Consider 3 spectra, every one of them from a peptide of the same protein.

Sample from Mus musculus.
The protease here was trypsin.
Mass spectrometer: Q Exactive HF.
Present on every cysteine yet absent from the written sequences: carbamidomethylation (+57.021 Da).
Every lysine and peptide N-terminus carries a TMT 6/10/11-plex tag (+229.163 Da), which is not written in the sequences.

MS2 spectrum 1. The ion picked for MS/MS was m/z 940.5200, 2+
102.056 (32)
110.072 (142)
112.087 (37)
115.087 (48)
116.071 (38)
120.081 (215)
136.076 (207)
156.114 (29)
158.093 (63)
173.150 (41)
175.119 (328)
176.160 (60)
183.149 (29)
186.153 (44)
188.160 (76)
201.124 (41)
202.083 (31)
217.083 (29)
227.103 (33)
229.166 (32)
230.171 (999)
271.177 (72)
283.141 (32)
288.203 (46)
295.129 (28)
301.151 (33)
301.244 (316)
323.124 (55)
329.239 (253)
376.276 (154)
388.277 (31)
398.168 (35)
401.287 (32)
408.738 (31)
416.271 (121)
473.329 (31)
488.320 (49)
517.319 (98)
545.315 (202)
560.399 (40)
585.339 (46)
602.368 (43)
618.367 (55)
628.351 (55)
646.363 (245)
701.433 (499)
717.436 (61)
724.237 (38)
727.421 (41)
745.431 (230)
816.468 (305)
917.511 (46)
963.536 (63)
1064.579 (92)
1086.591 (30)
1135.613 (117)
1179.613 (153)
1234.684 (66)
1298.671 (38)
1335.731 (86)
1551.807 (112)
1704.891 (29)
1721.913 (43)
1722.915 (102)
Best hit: VSETVAFTDVNSILR, near certain, 99%
Fragment matches: 175.12: y1, 288.20: y2, 401.29: y3, 488.32: y4, 602.37: y5, 701.43: y6, 408.74: y7++, 917.51: y8, 1135.61: y10, 1234.68: y11, 1335.73: y12, 1551.81: y14, 329.24: b1, 416.27: b2, 545.32: b3, 646.36: b4, 745.43: b5, 816.47: b6, 963.54: b7, 1064.58: b8, 1179.61: b9, 158.09: y1-NH3, 271.18: y2-NH3, 585.34: y5-NH3, 628.35: b4-H2O, 727.42: b5-H2O, 301.24: a1, 388.28: a2, 517.32: a3, 618.37: a4, 717.44: a5, 201.12: internal-TV, 202.08: internal-NS, 217.08: internal-SE, 283.14: internal-VNS-H2O, 301.15: internal-VNS, 102.06: imm(E), 112.09: imm(R-NH3), 120.08: imm(F), 230.17: intact tag

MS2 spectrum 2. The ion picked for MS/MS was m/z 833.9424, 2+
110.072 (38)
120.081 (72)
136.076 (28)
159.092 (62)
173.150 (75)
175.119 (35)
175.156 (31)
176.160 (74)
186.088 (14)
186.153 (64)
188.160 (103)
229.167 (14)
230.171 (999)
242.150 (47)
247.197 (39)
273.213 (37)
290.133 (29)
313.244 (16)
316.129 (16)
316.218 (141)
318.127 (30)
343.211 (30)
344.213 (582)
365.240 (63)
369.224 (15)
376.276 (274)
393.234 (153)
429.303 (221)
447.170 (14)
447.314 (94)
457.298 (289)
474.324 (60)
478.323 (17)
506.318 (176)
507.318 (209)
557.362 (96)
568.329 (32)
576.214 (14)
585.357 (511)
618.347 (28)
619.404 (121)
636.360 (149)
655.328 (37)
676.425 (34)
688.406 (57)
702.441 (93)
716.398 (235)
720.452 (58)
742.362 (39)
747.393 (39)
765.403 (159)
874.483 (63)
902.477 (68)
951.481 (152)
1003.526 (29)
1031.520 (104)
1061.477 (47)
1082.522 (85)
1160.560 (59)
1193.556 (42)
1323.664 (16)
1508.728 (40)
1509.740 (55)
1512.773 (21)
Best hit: NLQMWEEMK, near certain, 99%
Fragment matches: 376.28: y1, 507.32: y2, 636.36: y3, 765.40: y4, 951.48: y5, 1082.52: y6, 1323.66: y8, 344.21: b1, 457.30: b2, 585.36: b3, 716.40: b4, 902.48: b5, 1031.52: b6, 1160.56: b7, 618.35: y3-H2O, 747.39: y4-H2O, 1193.56: y7-NH3, 568.33: b3-NH3, 316.22: a1, 429.30: a2, 557.36: a3, 688.41: a4, 874.48: a5, 1003.53: a6, 242.15: internal-LQ, 290.13: internal-MW-CO, 316.13: internal-WE, 318.13: internal-MW, 447.17: internal-MWE, 576.21: internal-MWEE, 159.09: imm(W), 230.17: intact tag

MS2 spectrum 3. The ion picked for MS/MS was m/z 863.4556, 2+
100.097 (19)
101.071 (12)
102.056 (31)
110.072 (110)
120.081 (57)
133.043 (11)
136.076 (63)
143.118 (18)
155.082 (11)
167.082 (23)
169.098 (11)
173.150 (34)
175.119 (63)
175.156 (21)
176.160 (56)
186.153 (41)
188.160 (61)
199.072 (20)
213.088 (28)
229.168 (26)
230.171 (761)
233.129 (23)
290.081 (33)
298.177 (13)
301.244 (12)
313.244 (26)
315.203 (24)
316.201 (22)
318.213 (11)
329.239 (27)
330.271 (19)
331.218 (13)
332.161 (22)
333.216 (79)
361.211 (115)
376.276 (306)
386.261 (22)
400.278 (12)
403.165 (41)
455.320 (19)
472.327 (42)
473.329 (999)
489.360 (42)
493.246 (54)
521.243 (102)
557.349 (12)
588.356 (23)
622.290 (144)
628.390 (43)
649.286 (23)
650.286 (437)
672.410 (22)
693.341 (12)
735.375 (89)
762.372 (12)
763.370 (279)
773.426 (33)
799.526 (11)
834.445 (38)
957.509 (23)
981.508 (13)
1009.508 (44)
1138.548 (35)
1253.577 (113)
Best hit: MCEIVFEDPK, near certain, 99%
Fragment matches: 376.28: y1, 473.33: y2, 588.36: y3, 361.21: b1, 521.24: b2, 650.29: b3, 763.37: b4, 1009.51: b6, 1138.55: b7, 1253.58: b8, 455.32: y2-H2O, 333.22: a1, 493.25: a2, 622.29: a3, 735.38: a4, 981.51: a6, 213.09: internal-DP, 290.08: internal-CE, 403.17: internal-CEI, 102.06: imm(E), 120.08: imm(F), 133.04: imm(C(cam)), 230.17: intact tag

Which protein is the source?
Bifunctional glutamate/proline--tRNA ligase (Eprs1, Q8CGC7).